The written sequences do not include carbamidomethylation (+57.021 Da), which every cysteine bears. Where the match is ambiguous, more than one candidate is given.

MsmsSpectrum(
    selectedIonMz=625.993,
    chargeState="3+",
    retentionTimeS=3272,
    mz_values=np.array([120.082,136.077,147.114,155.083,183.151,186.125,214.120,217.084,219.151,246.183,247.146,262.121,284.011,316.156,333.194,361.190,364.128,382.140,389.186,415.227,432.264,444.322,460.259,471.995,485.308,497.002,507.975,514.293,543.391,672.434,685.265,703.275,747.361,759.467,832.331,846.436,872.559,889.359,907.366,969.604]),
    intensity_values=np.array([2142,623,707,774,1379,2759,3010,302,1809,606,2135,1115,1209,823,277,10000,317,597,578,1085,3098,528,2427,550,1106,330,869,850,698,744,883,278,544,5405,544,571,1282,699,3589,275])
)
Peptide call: EDHFSSFGPISEVVVVK [99%]
Elemental formula: C86H130N20O27
Theoretical neutral mass: 1874.9414 Da
Intensity explained: 38%
Source protein: RNA-binding protein 3 (RBM3, P98179)
Location: 23-39
Species: Homo sapiens
Measured neutral mass: 1874.957 Da
Residues whose order the peaks leave open: E1-H3, F4-S6, F7-G8
Fragment matches:
120.082: imm(F)
147.114: y1
217.084: a2
246.183: y2
316.156: SEV internal
364.128: b3-H2O
382.140: b3
389.186: SFGP internal
444.322: y4
485.308: y9²⁺
543.391: y5
672.434: y6
685.265: b6-H2O
703.275: b6
759.467: y7
832.331: b7-H2O
872.559: y8
889.359: b8-H2O
907.366: b8
969.604: y9

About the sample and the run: Sample origin: Homo sapiens. Precursors were fragmented using HCD.